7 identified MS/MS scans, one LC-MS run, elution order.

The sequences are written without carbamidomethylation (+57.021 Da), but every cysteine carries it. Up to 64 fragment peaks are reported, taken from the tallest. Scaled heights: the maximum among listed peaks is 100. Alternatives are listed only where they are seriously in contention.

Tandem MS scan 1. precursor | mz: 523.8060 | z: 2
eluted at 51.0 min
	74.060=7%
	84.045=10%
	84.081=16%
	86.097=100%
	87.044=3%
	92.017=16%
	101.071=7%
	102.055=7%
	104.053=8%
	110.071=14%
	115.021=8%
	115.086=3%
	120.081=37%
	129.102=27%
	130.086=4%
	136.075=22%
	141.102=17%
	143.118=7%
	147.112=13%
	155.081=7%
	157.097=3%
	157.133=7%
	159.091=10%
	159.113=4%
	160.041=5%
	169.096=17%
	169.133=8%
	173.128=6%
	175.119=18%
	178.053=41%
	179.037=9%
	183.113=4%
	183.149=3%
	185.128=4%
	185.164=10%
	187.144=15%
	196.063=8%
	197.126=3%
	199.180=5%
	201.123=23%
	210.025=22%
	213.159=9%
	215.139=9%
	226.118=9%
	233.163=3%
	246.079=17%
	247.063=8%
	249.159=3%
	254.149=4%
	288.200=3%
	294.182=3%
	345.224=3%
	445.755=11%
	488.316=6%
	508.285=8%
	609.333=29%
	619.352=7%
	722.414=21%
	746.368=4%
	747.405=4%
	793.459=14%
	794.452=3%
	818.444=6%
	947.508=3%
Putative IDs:
1) VGPALTYGLR 99%
Fragment ions:
	74.060=7% [imm. T]
	84.045=10% [unassigned]
	84.081=16% [unassigned]
	86.097=100% [imm. L/I]
	87.044=3% [unassigned]
	92.017=16% [unassigned]
	101.071=7% [unassigned]
	102.055=7% [unassigned]
	104.053=8% [unassigned]
	110.071=14% [unassigned]
	115.021=8% [unassigned]
	115.086=3% [unassigned]
	120.081=37% [unassigned]
	129.102=27% [a2]
	130.086=4% [unassigned]
	136.075=22% [imm. Y]
	141.102=17% [unassigned]
	143.118=7% [unassigned]
	147.112=13% [unassigned]
	155.081=7% [unassigned]
	157.097=3% [b2]
	157.133=7% [unassigned]
	159.091=10% [unassigned]
	159.113=4% [unassigned]
	160.041=5% [unassigned]
	169.096=17% [unassigned]
	169.133=8% [unassigned]
	173.128=6% [unassigned]
	175.119=18% [y1]
	178.053=41% [unassigned]
	179.037=9% [unassigned]
	183.113=4% [unassigned]
	183.149=3% [unassigned]
	185.128=4% [unassigned]
	185.164=10% [unassigned]
	187.144=15% [unassigned]
	196.063=8% [unassigned]
	197.126=3% [unassigned]
	199.180=5% [unassigned]
	201.123=23% [unassigned]
	210.025=22% [unassigned]
	213.159=9% [unassigned]
	215.139=9% [unassigned]
	226.118=9% [internal-GPA]
	233.163=3% [unassigned]
	246.079=17% [unassigned]
	247.063=8% [unassigned]
	249.159=3% [unassigned]
	254.149=4% [b3]
	288.200=3% [y2]
	294.182=3% [unassigned]
	345.224=3% [y3]
	445.755=11% [y8^2]
	488.316=6% [unassigned]
	508.285=8% [y4]
	609.333=29% [y5]
	619.352=7% [unassigned]
	722.414=21% [y6]
	746.368=4% [unassigned]
	747.405=4% [unassigned]
	793.459=14% [y7]
	794.452=3% [unassigned]
	818.444=6% [unassigned]
	947.508=3% [unassigned]

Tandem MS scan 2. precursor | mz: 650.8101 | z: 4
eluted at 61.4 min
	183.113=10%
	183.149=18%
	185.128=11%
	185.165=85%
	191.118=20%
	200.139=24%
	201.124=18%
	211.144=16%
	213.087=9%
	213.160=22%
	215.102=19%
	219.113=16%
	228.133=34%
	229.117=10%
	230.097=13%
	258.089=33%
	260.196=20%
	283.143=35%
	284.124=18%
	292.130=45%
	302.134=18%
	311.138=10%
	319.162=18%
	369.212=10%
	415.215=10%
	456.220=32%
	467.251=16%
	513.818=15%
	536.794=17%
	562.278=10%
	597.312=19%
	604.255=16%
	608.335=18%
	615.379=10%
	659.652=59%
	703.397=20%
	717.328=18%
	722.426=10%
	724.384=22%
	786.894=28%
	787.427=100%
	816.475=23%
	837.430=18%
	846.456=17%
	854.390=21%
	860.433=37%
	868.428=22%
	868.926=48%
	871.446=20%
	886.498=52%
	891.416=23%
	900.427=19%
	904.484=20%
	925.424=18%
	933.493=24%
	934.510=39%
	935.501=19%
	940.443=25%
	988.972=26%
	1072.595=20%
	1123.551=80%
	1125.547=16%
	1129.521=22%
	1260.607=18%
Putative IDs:
1) GAYFANPCFAQIHPTCIPVHGDK 90%
Fragment ions:
	183.113=10% [unassigned]
	183.149=18% [unassigned]
	185.128=11% [unassigned]
	185.165=85% [unassigned]
	191.118=20% [unassigned]
	200.139=24% [unassigned]
	201.124=18% [unassigned]
	211.144=16% [unassigned]
	213.087=9% [unassigned]
	213.160=22% [unassigned]
	215.102=19% [unassigned]
	219.113=16% [unassigned]
	228.133=34% [unassigned]
	229.117=10% [unassigned]
	230.097=13% [unassigned]
	258.089=33% [unassigned]
	260.196=20% [unassigned]
	283.143=35% [unassigned]
	284.124=18% [unassigned]
	292.130=45% [b3]
	302.134=18% [y3-NH3]
	311.138=10% [unassigned]
	319.162=18% [y3]
	369.212=10% [unassigned]
	415.215=10% [unassigned]
	456.220=32% [y4]
	467.251=16% [unassigned]
	513.818=15% [unassigned]
	536.794=17% [unassigned]
	562.278=10% [y10^2]
	597.312=19% [unassigned]
	604.255=16% [internal-PCFAQ]
	608.335=18% [unassigned]
	615.379=10% [unassigned]
	659.652=59% [y17^3]
	703.397=20% [unassigned]
	717.328=18% [unassigned]
	722.426=10% [unassigned]
	724.384=22% [unassigned]
	786.894=28% [y14^2]
	787.427=100% [unassigned]
	816.475=23% [unassigned]
	837.430=18% [unassigned]
	846.456=17% [unassigned]
	854.390=21% [unassigned]
	860.433=37% [y15^2]
	868.428=22% [unassigned]
	868.926=48% [unassigned]
	871.446=20% [unassigned]
	886.498=52% [unassigned]
	891.416=23% [unassigned]
	900.427=19% [unassigned]
	904.484=20% [unassigned]
	925.424=18% [unassigned]
	933.493=24% [unassigned]
	934.510=39% [unassigned]
	935.501=19% [unassigned]
	940.443=25% [y16^2]
	988.972=26% [y17^2]
	1072.595=20% [unassigned]
	1123.551=80% [y10]
	1125.547=16% [unassigned]
	1129.521=22% [unassigned]
	1260.607=18% [y11]

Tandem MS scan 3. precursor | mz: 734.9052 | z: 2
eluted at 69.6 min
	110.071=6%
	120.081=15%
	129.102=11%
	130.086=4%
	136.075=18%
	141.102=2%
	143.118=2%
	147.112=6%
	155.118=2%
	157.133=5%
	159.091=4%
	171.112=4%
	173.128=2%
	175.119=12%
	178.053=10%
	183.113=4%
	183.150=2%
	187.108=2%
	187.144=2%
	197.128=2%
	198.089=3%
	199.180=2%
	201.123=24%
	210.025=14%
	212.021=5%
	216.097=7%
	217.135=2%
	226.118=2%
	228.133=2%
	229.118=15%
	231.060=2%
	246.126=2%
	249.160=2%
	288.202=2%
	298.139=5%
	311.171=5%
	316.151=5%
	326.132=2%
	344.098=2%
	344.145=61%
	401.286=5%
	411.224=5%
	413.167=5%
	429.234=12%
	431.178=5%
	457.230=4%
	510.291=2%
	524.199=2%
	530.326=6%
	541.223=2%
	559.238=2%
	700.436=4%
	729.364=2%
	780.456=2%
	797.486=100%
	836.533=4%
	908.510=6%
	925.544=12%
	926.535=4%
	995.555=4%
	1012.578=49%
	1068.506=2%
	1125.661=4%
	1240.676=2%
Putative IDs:
1) LDDISQPGIELIR 99%
Fragment ions:
	110.071=6% [unassigned]
	120.081=15% [unassigned]
	129.102=11% [unassigned]
	130.086=4% [unassigned]
	136.075=18% [unassigned]
	141.102=2% [unassigned]
	143.118=2% [internal-GI-CO]
	147.112=6% [unassigned]
	155.118=2% [unassigned]
	157.133=5% [unassigned]
	159.091=4% [unassigned]
	171.112=4% [internal-GI]
	173.128=2% [unassigned]
	175.119=12% [y1]
	178.053=10% [unassigned]
	183.113=4% [unassigned]
	183.150=2% [unassigned]
	187.108=2% [unassigned]
	187.144=2% [unassigned]
	197.128=2% [unassigned]
	198.089=3% [internal-SQ-H2O]
	199.180=2% [unassigned]
	201.123=24% [a2]
	210.025=14% [unassigned]
	212.021=5% [unassigned]
	216.097=7% [internal-SQ]
	217.135=2% [unassigned]
	226.118=2% [internal-QP]
	228.133=2% [unassigned]
	229.118=15% [b2]
	231.060=2% [internal-DD]
	246.126=2% [unassigned]
	249.160=2% [unassigned]
	288.202=2% [y2]
	298.139=5% [unassigned]
	311.171=5% [unassigned]
	316.151=5% [a3]
	326.132=2% [b3-H2O]
	344.098=2% [unassigned]
	344.145=61% [b3]
	401.286=5% [y3]
	411.224=5% [unassigned]
	413.167=5% [unassigned]
	429.234=12% [a4]
	431.178=5% [internal-DDIS]
	457.230=4% [b4]
	510.291=2% [internal-PGIEL]
	524.199=2% [unassigned]
	530.326=6% [y4]
	541.223=2% [unassigned]
	559.238=2% [unassigned]
	700.436=4% [y6]
	729.364=2% [unassigned]
	780.456=2% [y7-NH3]
	797.486=100% [y7]
	836.533=4% [unassigned]
	908.510=6% [y8-NH3]
	925.544=12% [y8]
	926.535=4% [unassigned]
	995.555=4% [y9-NH3]
	1012.578=49% [y9]
	1068.506=2% [unassigned]
	1125.661=4% [y10]
	1240.676=2% [y11]

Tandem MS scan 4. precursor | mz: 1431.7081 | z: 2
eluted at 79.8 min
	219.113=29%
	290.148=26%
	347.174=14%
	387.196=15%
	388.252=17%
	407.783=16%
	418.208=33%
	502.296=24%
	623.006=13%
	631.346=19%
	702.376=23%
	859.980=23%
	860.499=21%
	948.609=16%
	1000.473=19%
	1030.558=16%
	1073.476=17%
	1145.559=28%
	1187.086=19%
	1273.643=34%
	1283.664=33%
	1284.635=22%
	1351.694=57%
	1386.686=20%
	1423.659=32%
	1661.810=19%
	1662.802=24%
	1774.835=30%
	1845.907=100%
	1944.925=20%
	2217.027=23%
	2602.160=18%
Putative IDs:
1) AFAQVEGNTVALCDIKQEWAENGLAK 90%
Fragment ions:
	219.113=29% [b2]
	290.148=26% [b3]
	347.174=14% [internal-FAQ]
	387.196=15% [unassigned]
	388.252=17% [y4]
	407.783=16% [unassigned]
	418.208=33% [b4]
	502.296=24% [y5]
	623.006=13% [unassigned]
	631.346=19% [y6]
	702.376=23% [y7]
	859.980=23% [unassigned]
	860.499=21% [unassigned]
	948.609=16% [unassigned]
	1000.473=19% [b10-NH3]
	1030.558=16% [unassigned]
	1073.476=17% [unassigned]
	1145.559=28% [y10]
	1187.086=19% [unassigned]
	1273.643=34% [y11]
	1283.664=33% [unassigned]
	1284.635=22% [unassigned]
	1351.694=57% [unassigned]
	1386.686=20% [unassigned]
	1423.659=32% [unassigned]
	1661.810=19% [y14]
	1662.802=24% [y14+i]
	1774.835=30% [unassigned]
	1845.907=100% [b17]
	1944.925=20% [unassigned]
	2217.027=23% [unassigned]
	2602.160=18% [unassigned]

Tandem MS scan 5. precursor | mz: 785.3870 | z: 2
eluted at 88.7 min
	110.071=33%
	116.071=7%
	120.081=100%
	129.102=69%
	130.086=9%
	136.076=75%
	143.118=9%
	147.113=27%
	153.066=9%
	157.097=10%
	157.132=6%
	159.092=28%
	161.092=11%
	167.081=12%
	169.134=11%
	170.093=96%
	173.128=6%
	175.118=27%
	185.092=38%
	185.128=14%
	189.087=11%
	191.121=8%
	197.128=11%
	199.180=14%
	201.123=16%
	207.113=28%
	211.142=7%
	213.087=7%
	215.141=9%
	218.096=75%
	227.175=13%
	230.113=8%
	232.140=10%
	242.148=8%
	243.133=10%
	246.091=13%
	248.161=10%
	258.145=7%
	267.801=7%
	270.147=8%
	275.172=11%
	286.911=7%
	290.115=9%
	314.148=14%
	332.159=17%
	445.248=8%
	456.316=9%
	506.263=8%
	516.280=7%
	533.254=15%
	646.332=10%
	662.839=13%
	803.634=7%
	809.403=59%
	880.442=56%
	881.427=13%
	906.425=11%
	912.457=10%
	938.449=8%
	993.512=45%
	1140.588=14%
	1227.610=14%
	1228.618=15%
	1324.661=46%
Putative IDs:
1) NMPSFLAYIEEQK 99%
Fragment ions:
	110.071=33% [unassigned]
	116.071=7% [unassigned]
	120.081=100% [imm. F]
	129.102=69% [y1-H2O]
	130.086=9% [y1-NH3]
	136.076=75% [imm. Y]
	143.118=9% [unassigned]
	147.113=27% [y1]
	153.066=9% [unassigned]
	157.097=10% [internal-PS-CO]
	157.132=6% [internal-LA-CO]
	159.092=28% [unassigned]
	161.092=11% [unassigned]
	167.081=12% [internal-PS-H2O]
	169.134=11% [unassigned]
	170.093=96% [unassigned]
	173.128=6% [unassigned]
	175.118=27% [unassigned]
	185.092=38% [internal-PS]
	185.128=14% [internal-LA]
	189.087=11% [unassigned]
	191.121=8% [unassigned]
	197.128=11% [unassigned]
	199.180=14% [unassigned]
	201.123=16% [unassigned]
	207.113=28% [unassigned]
	211.142=7% [unassigned]
	213.087=7% [unassigned]
	215.141=9% [unassigned]
	218.096=75% [a2]
	227.175=13% [unassigned]
	230.113=8% [unassigned]
	232.140=10% [unassigned]
	242.148=8% [unassigned]
	243.133=10% [internal-IE]
	246.091=13% [b2]
	248.161=10% [unassigned]
	258.145=7% [y2-NH3]
	267.801=7% [unassigned]
	270.147=8% [unassigned]
	275.172=11% [y2]
	286.911=7% [unassigned]
	290.115=9% [unassigned]
	314.148=14% [internal-PSF-H2O]
	332.159=17% [internal-PSF]
	445.248=8% [unassigned]
	456.316=9% [unassigned]
	506.263=8% [unassigned]
	516.280=7% [internal-PSFLA]
	533.254=15% [y4]
	646.332=10% [y5]
	662.839=13% [y11^2]
	803.634=7% [unassigned]
	809.403=59% [y6]
	880.442=56% [y7]
	881.427=13% [unassigned]
	906.425=11% [b8-H2O]
	912.457=10% [unassigned]
	938.449=8% [unassigned]
	993.512=45% [y8]
	1140.588=14% [y9]
	1227.610=14% [y10]
	1228.618=15% [y10+i]
	1324.661=46% [y11]

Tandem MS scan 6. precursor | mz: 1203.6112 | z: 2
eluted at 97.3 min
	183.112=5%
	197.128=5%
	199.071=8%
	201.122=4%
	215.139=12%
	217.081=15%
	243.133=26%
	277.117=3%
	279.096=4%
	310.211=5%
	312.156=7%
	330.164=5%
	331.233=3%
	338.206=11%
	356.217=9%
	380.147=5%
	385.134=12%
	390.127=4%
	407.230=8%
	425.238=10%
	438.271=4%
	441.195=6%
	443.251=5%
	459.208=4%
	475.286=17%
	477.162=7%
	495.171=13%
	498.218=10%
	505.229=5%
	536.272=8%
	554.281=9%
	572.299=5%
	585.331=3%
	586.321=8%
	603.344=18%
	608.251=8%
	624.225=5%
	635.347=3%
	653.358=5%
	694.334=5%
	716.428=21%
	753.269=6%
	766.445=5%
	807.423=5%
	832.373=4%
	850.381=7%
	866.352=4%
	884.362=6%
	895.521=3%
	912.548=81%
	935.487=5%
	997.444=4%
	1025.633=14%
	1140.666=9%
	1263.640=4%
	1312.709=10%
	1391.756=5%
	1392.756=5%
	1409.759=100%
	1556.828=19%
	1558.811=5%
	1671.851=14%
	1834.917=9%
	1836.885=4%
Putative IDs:
1) EILSENSNQVLKDEVQEYLR 90%
Fragment ions:
	183.112=5% [unassigned]
	197.128=5% [unassigned]
	199.071=8% [unassigned]
	201.122=4% [unassigned]
	215.139=12% [a2]
	217.081=15% [unassigned]
	243.133=26% [b2]
	277.117=3% [unassigned]
	279.096=4% [unassigned]
	310.211=5% [unassigned]
	312.156=7% [unassigned]
	330.164=5% [unassigned]
	331.233=3% [unassigned]
	338.206=11% [b3-H2O]
	356.217=9% [b3]
	380.147=5% [unassigned]
	385.134=12% [unassigned]
	390.127=4% [unassigned]
	407.230=8% [unassigned]
	425.238=10% [b4-H2O]
	438.271=4% [unassigned]
	441.195=6% [unassigned]
	443.251=5% [b4]
	459.208=4% [unassigned]
	475.286=17% [unassigned]
	477.162=7% [unassigned]
	495.171=13% [unassigned]
	498.218=10% [unassigned]
	505.229=5% [unassigned]
	536.272=8% [unassigned]
	554.281=9% [b5-H2O]
	572.299=5% [b5]
	585.331=3% [unassigned]
	586.321=8% [unassigned]
	603.344=18% [unassigned]
	608.251=8% [unassigned]
	624.225=5% [unassigned]
	635.347=3% [unassigned]
	653.358=5% [unassigned]
	694.334=5% [unassigned]
	716.428=21% [unassigned]
	753.269=6% [unassigned]
	766.445=5% [unassigned]
	807.423=5% [y6]
	832.373=4% [unassigned]
	850.381=7% [unassigned]
	866.352=4% [unassigned]
	884.362=6% [unassigned]
	895.521=3% [unassigned]
	912.548=81% [unassigned]
	935.487=5% [unassigned]
	997.444=4% [b9-H2O]
	1025.633=14% [unassigned]
	1140.666=9% [unassigned]
	1263.640=4% [unassigned]
	1312.709=10% [unassigned]
	1391.756=5% [y11]
	1392.756=5% [y11+i]
	1409.759=100% [unassigned]
	1556.828=19% [unassigned]
	1558.811=5% [unassigned]
	1671.851=14% [unassigned]
	1834.917=9% [y15]
	1836.885=4% [unassigned]

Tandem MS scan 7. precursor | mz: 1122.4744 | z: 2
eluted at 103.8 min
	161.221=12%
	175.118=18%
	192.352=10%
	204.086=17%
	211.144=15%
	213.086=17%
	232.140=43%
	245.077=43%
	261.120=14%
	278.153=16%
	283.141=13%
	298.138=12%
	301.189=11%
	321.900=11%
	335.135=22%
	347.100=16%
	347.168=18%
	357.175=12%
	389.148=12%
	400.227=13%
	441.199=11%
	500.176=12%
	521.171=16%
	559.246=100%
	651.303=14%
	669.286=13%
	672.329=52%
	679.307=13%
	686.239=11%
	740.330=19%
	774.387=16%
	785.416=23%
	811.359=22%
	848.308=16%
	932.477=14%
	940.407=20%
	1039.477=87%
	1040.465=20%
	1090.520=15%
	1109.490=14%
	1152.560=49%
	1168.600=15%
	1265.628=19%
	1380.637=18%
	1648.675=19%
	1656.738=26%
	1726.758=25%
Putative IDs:
1) EDLCADCDLIVEAAFEDMK 99%
Fragment ions:
	161.221=12% [unassigned]
	175.118=18% [unassigned]
	192.352=10% [unassigned]
	204.086=17% [unassigned]
	211.144=15% [unassigned]
	213.086=17% [unassigned]
	232.140=43% [unassigned]
	245.077=43% [b2]
	261.120=14% [unassigned]
	278.153=16% [y2]
	283.141=13% [unassigned]
	298.138=12% [unassigned]
	301.189=11% [unassigned]
	321.900=11% [unassigned]
	335.135=22% [unassigned]
	347.100=16% [internal-CAD]
	347.168=18% [unassigned]
	357.175=12% [unassigned]
	389.148=12% [internal-DLC]
	400.227=13% [unassigned]
	441.199=11% [unassigned]
	500.176=12% [b4-H2O]
	521.171=16% [unassigned]
	559.246=100% [unassigned]
	651.303=14% [unassigned]
	669.286=13% [y5]
	672.329=52% [unassigned]
	679.307=13% [unassigned]
	686.239=11% [b6-H2O]
	740.330=19% [y6]
	774.387=16% [unassigned]
	785.416=23% [unassigned]
	811.359=22% [y7]
	848.308=16% [unassigned]
	932.477=14% [unassigned]
	940.407=20% [y8]
	1039.477=87% [y9]
	1040.465=20% [unassigned]
	1090.520=15% [unassigned]
	1109.490=14% [unassigned]
	1152.560=49% [y10]
	1168.600=15% [unassigned]
	1265.628=19% [y11]
	1380.637=18% [unassigned]
	1648.675=19% [unassigned]
	1656.738=26% [unassigned]
	1726.758=25% [y15]

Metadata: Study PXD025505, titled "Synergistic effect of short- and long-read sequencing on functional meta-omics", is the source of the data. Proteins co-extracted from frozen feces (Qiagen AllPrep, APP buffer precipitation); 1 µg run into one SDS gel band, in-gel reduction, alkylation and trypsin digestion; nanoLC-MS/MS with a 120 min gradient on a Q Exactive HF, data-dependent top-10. The sample: organism: human gut metagenome; material: feces; clinical group: healthy; extract: protein fraction from sequential DNA/RNA/protein extraction, in-gel tryptic digest. Protease: trypsin. The data come from Q Exactive HF.